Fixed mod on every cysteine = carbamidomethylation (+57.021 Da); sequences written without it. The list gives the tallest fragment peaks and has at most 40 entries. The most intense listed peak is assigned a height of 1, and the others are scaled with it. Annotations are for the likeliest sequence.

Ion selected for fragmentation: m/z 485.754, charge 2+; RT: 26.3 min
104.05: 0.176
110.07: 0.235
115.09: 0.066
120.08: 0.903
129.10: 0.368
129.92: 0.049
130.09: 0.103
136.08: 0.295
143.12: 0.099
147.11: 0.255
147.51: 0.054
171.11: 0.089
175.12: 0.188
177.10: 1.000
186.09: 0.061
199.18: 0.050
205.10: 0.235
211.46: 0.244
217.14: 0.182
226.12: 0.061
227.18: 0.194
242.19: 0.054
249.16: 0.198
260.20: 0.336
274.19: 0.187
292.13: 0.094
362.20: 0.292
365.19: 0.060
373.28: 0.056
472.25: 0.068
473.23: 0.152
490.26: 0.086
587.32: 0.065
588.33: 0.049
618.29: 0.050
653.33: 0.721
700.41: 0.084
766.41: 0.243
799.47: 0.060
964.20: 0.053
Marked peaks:
- 120.08: F immonium
- 129.10: y1-H2O
- 130.09: y1-NH3
- 136.08: Y immonium
- 147.11: y1
- 177.10: a2
- 186.09: internal QG
- 205.10: b2
- 292.13: internal YQ
- 362.20: y4
- 472.25: y5-H2O
- 473.23: y5-NH3
- 490.26: y5
- 653.33: y6
- 766.41: y7
ID: GFIYQGSAK
Probability: 99%
Mods: none
Elemental formula: C45H67N11O13
Bond coverage: 5 of 8
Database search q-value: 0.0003
From protein: Protein-glutamine gamma-glutamyltransferase 2 (TGM2, P21980)
Location: 165-173
Organism: Homo sapiens
Measured neutral mass: 969.493 Da
Termini: one end was not made by the enzyme
Order not shown by the fragments: G1-F2, G6-A8

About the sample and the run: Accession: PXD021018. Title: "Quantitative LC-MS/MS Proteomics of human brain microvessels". Organism(s): Homo sapiens. Recorded for this sample: material: brain microvessels; extract: tryptic peptides (FASP). Digest: trypsin. Note that the data were acquired on Q Exactive HF with HCD fragmentation.